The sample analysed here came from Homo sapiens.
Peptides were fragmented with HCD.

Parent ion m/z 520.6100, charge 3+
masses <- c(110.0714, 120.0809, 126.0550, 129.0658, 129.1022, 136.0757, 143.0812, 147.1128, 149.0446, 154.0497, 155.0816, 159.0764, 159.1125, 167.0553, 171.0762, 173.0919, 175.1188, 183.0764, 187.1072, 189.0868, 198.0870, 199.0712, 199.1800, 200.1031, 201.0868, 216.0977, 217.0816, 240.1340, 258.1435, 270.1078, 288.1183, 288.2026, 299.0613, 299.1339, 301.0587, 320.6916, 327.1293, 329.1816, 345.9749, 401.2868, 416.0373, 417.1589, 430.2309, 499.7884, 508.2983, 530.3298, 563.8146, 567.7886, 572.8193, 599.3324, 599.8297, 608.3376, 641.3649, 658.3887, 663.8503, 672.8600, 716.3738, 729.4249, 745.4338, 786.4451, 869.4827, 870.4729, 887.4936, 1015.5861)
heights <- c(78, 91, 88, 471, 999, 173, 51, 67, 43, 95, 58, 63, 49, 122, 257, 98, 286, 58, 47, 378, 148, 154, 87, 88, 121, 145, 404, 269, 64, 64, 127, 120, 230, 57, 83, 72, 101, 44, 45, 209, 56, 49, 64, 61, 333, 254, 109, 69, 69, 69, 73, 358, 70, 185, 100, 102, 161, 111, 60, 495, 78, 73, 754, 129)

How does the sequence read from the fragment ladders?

The precursor sits at m/z 520.6100 with charge 3+, so the neutral mass is 1558.808 Da.

y series, read from the C-terminus, beginning at water plus a proton (19.018):
y1 175.1188: +156.1010 = R
y2 288.2026: +113.0838 = L/I
y3 401.2868: +113.0842 = L/I
y4 530.3298: +129.0430 = E
y5 658.3887: +128.0589 = Q
y6 729.4249: +71.0362 = A
y7 786.4451: +57.0202 = G
y8 887.4936: +101.0485 = T
y9 1015.5861: +128.0925 = K
Delta (MH+ - last y): 544.23 = a stretch of undetermined residues

b series, read from the N-terminus, starting from a proton (1.007):
b ion 129.0658: +128.0585 = a gap that fits Q, or A + G (order open)
b ion 216.0977: +87.0319 = S

Across the two ladders, b 216.0977 to the complement of y 1015.5861: 329.14 = a stretch of undetermined residues

So far the sequence reads <128.0585>S<329.14>KTGAQELLR, with masses in place of the unread parts. I and L are not distinguished.

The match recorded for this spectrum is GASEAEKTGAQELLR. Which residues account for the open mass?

Gap 128.0585 -> GA (128.059)
Gap 329.14 -> EAE (329.122)
The peptide's calculated mass is 1558.795 Da.

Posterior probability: 0.90
Ion assignments: [(129.0658, "b2"), (159.0764, "internal AS"), (173.0919, "internal EA-CO"), (175.1188, "y1"), (183.0764, "internal EA-H2O"), (189.0868, "internal SE-CO"), (198.0870, "b3-H2O"), (199.0712, "internal SE-H2O"), (200.1031, "internal AQ"), (201.0868, "internal EA"), (216.0977, "b3"), (217.0816, "internal SE"), (240.1340, "internal EK-H2O"), (258.1435, "internal EK"), (270.1078, "internal ASE-H2O"), (288.1183, "internal ASE"), (288.2026, "y2"), (320.6916, "y5-H2O++"), (327.1293, "b4-H2O"), (329.1816, "internal AEK"), (401.2868, "y3"), (417.1589, "internal SEAE"), (430.2309, "internal AEKT"), (499.7884, "y9-NH3++"), (508.2983, "y9++"), (530.3298, "y4"), (563.8146, "y10-H2O++"), (572.8193, "y10++"), (599.3324, "y11-H2O++"), (599.8297, "y11-NH3++"), (608.3376, "y11++"), (641.3649, "y5-NH3"), (658.3887, "y5"), (663.8503, "y12-H2O++"), (672.8600, "y12++"), (716.3738, "y13++"), (729.4249, "y6"), (786.4451, "y7"), (869.4827, "y8-H2O"), (870.4729, "y8-NH3"), (887.4936, "y8"), (1015.5861, "y9")]